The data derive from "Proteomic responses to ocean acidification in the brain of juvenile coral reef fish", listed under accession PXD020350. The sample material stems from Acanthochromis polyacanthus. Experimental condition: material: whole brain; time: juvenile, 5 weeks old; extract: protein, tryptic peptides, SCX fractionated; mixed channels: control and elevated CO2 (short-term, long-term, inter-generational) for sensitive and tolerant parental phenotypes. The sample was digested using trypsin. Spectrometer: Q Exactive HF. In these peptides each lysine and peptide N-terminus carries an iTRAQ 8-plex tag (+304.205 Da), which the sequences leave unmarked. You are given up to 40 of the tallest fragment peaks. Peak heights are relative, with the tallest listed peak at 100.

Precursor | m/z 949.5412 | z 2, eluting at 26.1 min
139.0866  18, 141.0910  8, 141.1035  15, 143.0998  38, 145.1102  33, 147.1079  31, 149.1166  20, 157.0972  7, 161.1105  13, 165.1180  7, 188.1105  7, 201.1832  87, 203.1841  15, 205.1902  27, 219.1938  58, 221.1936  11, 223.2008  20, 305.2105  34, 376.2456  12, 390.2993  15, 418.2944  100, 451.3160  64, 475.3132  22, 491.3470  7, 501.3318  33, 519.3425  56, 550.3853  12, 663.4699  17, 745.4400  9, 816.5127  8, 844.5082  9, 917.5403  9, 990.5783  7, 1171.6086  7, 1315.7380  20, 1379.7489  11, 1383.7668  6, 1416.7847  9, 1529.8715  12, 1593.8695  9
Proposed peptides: {"LTPEVM(+15.99)EDLVK": 0.99}
Elemental formula: C70[13C]14H144N18[15N]2O26S
Monoisotopic mass: 1897.0692 Da
Error: -0.7 ppm
Bonds covered: 7 of 10
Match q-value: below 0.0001
Precursor neutral mass: 1897.068 Da
Marked peaks:
* 305.2105 = intact tag
* 390.2993 = a1
* 418.2944 = b1
* 451.3160 = y1
* 491.3470 = a2
* 501.3318 = b2-18
* 519.3425 = b2
* 550.3853 = y2
* 663.4699 = y3
* 745.4400 = b4
* 816.5127 = a5
* 844.5082 = b5
* 917.5403 = prec-64^2
* 990.5783 = y6-64
* 1171.6086 = b8-64
* 1315.7380 = y9-64
* 1379.7489 = y9
* 1383.7668 = b10-64
* 1416.7847 = y10-64